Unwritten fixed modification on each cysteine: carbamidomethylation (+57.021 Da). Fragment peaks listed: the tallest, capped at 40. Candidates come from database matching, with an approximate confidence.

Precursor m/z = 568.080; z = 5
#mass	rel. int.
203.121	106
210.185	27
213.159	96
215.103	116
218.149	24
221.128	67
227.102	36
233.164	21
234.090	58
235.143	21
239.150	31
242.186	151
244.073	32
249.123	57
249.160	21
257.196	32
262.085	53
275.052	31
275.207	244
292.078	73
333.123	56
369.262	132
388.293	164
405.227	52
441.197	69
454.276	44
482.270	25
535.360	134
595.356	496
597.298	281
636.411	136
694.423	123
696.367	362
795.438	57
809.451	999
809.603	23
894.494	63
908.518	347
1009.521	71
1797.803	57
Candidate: unknown
Measured neutral mass: 2835.364 Da

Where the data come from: Organism: Homo sapiens. Sample conditions: material: cerebrospinal fluid. The protease used was trypsin. Tandem mass spectra were obtained on Q Exactive. Charge deconvolution was applied to those fragments whose charge was readable.